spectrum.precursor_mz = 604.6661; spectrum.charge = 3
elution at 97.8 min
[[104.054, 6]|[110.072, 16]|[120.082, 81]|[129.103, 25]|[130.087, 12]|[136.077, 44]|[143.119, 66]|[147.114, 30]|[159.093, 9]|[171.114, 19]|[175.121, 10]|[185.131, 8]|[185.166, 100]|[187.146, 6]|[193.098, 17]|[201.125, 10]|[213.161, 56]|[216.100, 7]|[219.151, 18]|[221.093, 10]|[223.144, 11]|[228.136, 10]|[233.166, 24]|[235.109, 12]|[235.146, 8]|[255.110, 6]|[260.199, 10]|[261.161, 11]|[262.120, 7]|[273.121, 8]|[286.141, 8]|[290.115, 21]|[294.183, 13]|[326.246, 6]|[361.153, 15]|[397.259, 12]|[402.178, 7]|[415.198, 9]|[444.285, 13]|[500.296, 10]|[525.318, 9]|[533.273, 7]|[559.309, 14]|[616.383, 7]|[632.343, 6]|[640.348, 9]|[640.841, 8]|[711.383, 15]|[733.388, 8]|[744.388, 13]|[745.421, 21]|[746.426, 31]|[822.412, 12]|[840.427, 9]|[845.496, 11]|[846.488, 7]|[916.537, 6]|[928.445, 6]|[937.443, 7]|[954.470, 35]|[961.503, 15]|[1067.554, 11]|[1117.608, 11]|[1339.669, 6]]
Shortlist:
* IVLFGNTINEADQHLK - 0.99
Bond coverage: 12 of 15; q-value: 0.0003; Protein: L-serine ammonia-lyase (CHA1, A0A1D8PGA8); Taxon: Candida albicans; Observed mass: 1810.976 Da
Assigned peaks:
[[104.054, 6] "n/a"|[110.072, 16] "immonium H"|[120.082, 81] "immonium F"|[129.103, 25] "y_1-H2O"|[130.087, 12] "y_1-NH3"|[136.077, 44] "n/a"|[143.119, 66] "n/a"|[147.114, 30] "y_1"|[159.093, 9] "n/a"|[171.114, 19] "n/a"|[175.121, 10] "n/a"|[185.131, 8] "n/a"|[185.166, 100] "a_2"|[187.146, 6] "n/a"|[193.098, 17] "n/a"|[201.125, 10] "n/a"|[213.161, 56] "b_2"|[216.100, 7] "NT internal"|[219.151, 18] "n/a"|[221.093, 10] "n/a"|[223.144, 11] "n/a"|[228.136, 10] "IN internal"|[233.166, 24] "LF-CO internal"|[235.109, 12] "n/a"|[235.146, 8] "n/a"|[255.110, 6] "GNT-H2O internal"|[260.199, 10] "y_2"|[261.161, 11] "LF internal"|[262.120, 7] "n/a"|[273.121, 8] "GNT internal"|[286.141, 8] "n/a"|[290.115, 21] "n/a"|[294.183, 13] "n/a"|[326.246, 6] "b_3"|[361.153, 15] "n/a"|[397.259, 12] "y_3"|[402.178, 7] "n/a"|[415.198, 9] "n/a"|[444.285, 13] "n/a"|[500.296, 10] "n/a"|[525.318, 9] "y_4"|[533.273, 7] "n/a"|[559.309, 14] "n/a"|[616.383, 7] "n/a"|[632.343, 6] "n/a"|[640.348, 9] "y_5"|[640.841, 8] "n/a"|[711.383, 15] "y_6"|[733.388, 8] "n/a"|[744.388, 13] "n/a"|[745.421, 21] "n/a"|[746.426, 31] "n/a"|[822.412, 12] "y_7-H2O"|[840.427, 9] "y_7"|[845.496, 11] "n/a"|[846.488, 7] "n/a"|[916.537, 6] "n/a"|[928.445, 6] "n/a"|[937.443, 7] "y_8-NH3"|[954.470, 35] "y_8"|[961.503, 15] "n/a"|[1067.554, 11] "y_9"|[1117.608, 11] "n/a"|[1339.669, 6] "y_12"]

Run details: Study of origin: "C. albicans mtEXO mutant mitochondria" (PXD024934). Organism of origin: Candida albicans. The sample: material: isolated mitochondria; extract: FASP trypsin digest. Peptides were produced with trypsin as the protease. Data were collected with HCD fragmentation on LTQ Orbitrap Elite.